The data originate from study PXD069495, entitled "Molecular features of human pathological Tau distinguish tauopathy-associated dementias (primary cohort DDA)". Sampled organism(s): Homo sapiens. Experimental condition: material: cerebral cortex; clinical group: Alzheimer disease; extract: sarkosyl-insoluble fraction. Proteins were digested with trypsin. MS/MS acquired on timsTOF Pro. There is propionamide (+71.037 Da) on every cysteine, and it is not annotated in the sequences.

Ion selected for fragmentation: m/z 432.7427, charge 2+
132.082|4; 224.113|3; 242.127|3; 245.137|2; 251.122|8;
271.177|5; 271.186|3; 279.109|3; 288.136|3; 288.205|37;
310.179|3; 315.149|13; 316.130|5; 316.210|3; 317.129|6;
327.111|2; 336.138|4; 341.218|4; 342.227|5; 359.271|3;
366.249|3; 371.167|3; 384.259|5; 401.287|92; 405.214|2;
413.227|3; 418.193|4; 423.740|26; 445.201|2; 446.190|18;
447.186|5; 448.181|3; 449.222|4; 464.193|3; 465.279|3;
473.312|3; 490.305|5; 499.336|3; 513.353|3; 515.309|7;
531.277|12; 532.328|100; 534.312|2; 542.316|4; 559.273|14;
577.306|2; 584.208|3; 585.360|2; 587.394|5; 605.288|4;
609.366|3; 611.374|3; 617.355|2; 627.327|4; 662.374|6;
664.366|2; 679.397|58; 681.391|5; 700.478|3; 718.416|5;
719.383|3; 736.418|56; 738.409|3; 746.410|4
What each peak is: y2+ (288.205) | y3+ (401.287) | y4+ (532.328) | y5+ (679.397) | y6+ (736.418) | b4+ (464.193) | y2-NH3+ (271.177) | y3-NH3+ (384.259) | y5-NH3+ (662.374) | b3-H2O+ (315.149) | b3-NH3+ (316.130) | b4-H2O+ (446.190) | b5-H2O+ (559.273) | precursor-H2O++ (423.740) | int(GFM) (336.138) | int(GFML) (449.222)
Candidates: {"QGFMLLR": "99%"}
Modified residues: none; Formula: C39H65N11O9S; Mass error: +2.4 ppm; Bonds covered: 5 of 6; Source protein: 6-phosphogluconate dehydrogenase, decarboxylating (PGD, P52209); Position in protein: 337-343; Residues the ladder does not order: L6-R7